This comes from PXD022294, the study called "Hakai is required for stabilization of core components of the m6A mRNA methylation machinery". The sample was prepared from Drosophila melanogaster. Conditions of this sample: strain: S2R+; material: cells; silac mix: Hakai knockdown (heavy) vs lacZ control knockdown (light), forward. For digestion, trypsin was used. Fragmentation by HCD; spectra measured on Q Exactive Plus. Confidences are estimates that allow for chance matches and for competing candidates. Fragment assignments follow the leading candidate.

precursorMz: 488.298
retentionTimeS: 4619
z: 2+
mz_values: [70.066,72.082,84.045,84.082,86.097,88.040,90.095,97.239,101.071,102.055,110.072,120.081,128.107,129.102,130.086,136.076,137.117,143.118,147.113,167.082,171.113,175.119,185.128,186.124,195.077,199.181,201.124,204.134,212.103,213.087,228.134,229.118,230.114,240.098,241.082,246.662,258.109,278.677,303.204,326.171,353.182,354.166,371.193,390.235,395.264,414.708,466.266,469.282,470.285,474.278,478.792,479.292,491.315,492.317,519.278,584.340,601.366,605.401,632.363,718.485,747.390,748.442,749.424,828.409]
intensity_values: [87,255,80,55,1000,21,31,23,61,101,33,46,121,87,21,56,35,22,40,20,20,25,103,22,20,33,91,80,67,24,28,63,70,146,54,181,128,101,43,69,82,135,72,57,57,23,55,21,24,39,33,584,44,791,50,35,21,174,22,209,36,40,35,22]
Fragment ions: 86.097 is imm L/I | 492.317 is y(4) | 479.292 is precursor-18^2+ | 718.485 is y(6) | 246.662 is y(4)^2+ | 605.401 is y(5) | 240.098 is b(2)-18 | 354.166 is b(3)-17 | 258.109 is b(2) | 185.128 is y(1) | 102.055 is imm E | 70.066 is imm P | 353.182 is b(3)-18 | 84.045 is imm E-18 | 371.193 is b(3) | 230.114 is a(2) | 101.071 is a(1) | 395.264 is y(3) | 466.266 is b(4)-18 | 241.082 is b(2)-17 | 303.204 is y(5)^2+
ID: QEILPPLR(+10.01) 99%
Modifications: a heavy SILAC label on R8
Molecular formula: C38[13C]6H76N8[15N]4O12
Calculated monoisotopic mass: 974.5788 Da
Backbone bonds with an ion: 5 of 7
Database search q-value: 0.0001
From protein: Chaperone Ric-8 (ric8a, Q9W358)
Residues: 394-401
Species: Drosophila melanogaster
Residues the ladder does not order: Q1-E2, P6-L7